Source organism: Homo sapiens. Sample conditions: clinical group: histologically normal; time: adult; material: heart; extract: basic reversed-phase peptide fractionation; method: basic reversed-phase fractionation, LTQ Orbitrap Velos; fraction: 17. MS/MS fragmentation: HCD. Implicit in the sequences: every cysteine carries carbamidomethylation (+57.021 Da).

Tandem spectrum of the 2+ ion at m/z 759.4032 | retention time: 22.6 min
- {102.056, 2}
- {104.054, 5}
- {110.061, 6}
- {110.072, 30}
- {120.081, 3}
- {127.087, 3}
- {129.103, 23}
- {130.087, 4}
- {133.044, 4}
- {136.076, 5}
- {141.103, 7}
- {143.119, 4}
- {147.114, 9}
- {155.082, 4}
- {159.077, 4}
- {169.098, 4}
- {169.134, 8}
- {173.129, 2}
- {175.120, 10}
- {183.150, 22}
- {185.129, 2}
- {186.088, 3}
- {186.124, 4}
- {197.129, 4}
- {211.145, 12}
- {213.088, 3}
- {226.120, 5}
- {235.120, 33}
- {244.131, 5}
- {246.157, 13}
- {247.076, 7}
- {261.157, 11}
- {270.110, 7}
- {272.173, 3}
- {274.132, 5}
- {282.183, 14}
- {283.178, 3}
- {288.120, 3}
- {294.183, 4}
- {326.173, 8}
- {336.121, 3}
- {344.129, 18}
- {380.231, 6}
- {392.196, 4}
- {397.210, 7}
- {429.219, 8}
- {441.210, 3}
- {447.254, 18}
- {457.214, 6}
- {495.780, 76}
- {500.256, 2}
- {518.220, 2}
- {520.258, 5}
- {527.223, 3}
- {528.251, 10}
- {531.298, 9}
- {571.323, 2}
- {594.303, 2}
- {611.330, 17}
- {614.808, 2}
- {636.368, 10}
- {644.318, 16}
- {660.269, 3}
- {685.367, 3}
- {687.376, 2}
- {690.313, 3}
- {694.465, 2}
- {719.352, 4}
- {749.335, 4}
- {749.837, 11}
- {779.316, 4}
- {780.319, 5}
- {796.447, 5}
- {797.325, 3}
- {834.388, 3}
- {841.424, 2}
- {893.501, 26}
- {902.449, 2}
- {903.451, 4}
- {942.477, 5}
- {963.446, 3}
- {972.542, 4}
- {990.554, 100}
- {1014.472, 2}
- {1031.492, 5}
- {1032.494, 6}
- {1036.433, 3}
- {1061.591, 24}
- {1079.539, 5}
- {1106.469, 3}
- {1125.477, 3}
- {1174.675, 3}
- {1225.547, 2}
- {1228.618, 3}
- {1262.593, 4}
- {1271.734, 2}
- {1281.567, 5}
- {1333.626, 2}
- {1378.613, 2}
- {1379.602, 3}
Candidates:
1. MDPIAPPGKPQNPR - almost certain, 99%
Chemical formula: C66H108N20O19S; Bond coverage: 9 of 13; Protein match: Titin (TTN, Q8WZ42); Protein's organism: Homo sapiens; Precursor neutral mass: 1516.792 Da
Interpreted peaks:
  175.120 y1+
  272.173 y2+
  611.330 y5+
  796.447 y7+
  893.501 y8+
  447.254 y8++
  990.554 y9+
  495.780 y9++
  1061.591 y10+
  531.298 y10++
  1174.675 y11+
  1271.734 y12+
  636.368 y12++
  247.076 b2+
  344.129 b3+
  457.214 b4+
  528.251 b5+
  594.303 y5-NH3+
  685.367 y13-NH3++
  1228.618 b12-H2O+
  614.808 b12-H2O++
  429.219 a4+
  500.256 a5+
  127.087 internal-PG-CO
  141.103 internal-AP-CO
  155.082 internal-PG
  169.098 internal-AP
  183.150 internal-PI-CO
  185.129 internal-IA
  186.124 internal-GK
  211.145 internal-PI
  213.088 internal-DP
  226.120 internal-PQ
  282.183 internal-PIA
  283.178 internal-PGK
  326.173 internal-DPI
  380.231 internal-PPGK
  397.210 internal-DPIA
  104.054 imm M